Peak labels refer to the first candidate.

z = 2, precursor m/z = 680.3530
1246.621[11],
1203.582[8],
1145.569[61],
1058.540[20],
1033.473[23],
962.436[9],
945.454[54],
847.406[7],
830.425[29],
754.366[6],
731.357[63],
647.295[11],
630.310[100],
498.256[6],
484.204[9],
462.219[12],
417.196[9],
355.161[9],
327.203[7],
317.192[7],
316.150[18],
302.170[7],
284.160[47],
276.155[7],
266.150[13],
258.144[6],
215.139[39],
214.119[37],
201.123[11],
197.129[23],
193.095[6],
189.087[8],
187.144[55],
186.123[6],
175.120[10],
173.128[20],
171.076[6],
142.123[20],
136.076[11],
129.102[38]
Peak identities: y1-H2O at 129.102 | int TS-H2O at 171.076 | int SL-CO at 173.128 | a2 at 187.144 | int TS at 189.087 | b2-H2O at 197.129 | int SL at 201.123 | b2 at 215.139 | y2-H2O at 258.144 | y2 at 276.155 | b3-H2O at 284.160 | b3 at 302.170 | int SLD at 316.150 | int PAGE at 355.161 | int TSLD at 417.196 | y4 at 462.219 | int PAGEE at 484.204 | y6 at 630.310 | y7 at 731.357 | y8 at 830.425 | y9 at 945.454 | y10 at 1058.540 | y11 at 1145.569 | y12 at 1246.621
Likeliest peptide: ITSLDVTPAGEEK
Assignment confidence: high
Modified residues: none | Precursor error: -1.1 ppm | Explained intensity: 78% | Bond coverage: 9 of 12 | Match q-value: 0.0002

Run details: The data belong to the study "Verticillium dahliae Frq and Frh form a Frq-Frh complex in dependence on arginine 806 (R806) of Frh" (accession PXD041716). Sample from Verticillium dahliae JR2. The sample: strain: JR2; material: mycelium; medium: simulated xylem medium; time: 2 days; extract: GFP pull-down eluate. The peptides come from proteins digested with trypsin. Measurements were performed with Q Exactive HF as the instrument. Where isotope peaks gave a fragment's charge, it was converted to its singly charged m/z.